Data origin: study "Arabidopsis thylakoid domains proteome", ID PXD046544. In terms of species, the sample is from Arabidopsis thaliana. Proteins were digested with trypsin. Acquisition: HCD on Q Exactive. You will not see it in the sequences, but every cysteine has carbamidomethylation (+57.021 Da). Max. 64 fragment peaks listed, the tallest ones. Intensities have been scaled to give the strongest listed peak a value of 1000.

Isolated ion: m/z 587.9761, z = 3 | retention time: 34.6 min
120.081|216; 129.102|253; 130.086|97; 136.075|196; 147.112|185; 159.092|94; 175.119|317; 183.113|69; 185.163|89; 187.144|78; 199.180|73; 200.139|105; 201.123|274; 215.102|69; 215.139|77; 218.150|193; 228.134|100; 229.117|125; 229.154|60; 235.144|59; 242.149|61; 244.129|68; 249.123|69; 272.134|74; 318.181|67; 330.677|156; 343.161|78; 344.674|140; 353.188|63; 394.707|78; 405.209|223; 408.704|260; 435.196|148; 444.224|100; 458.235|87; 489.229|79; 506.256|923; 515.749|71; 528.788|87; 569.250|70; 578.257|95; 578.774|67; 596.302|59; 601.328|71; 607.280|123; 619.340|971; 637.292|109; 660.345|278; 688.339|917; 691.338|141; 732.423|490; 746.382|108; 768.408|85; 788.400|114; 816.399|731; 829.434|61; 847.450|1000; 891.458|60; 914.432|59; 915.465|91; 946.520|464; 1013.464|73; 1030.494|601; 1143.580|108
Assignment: DRYPGVQVDILTTER [99%]
Formula: C76H124N22O26 | Cleavages seen: 10 of 14 | Order not fixed by the main ion series: D1-R2, P4-V6, T13-E14
Fragment matches:
136.075 → imm Y
175.119 → y1
187.144 → int(LT-CO)
200.139 → int(VQ-CO)
201.123 → int(DI-CO)
215.102 → int(VD)
215.139 → int(LT)
228.134 → int(VQ)
229.117 → int(DI)
272.134 → b2
343.161 → int(QVD)
344.674 → b6++
405.209 → y3
408.704 → b7++
435.196 → b3
458.235 → b8++
489.229 → y4-NH3
506.256 → y4
515.749 → b9++
528.788 → y9-H2O++
596.302 → int(PGVQVD)
601.328 → y5-H2O
619.340 → y5
660.345 → a6
688.339 → b6
732.423 → y6
788.400 → a7
816.399 → b7
829.434 → y7-H2O
847.450 → y7
915.465 → b8
946.520 → y8
1013.464 → b9-NH3
1030.494 → b9
1143.580 → b10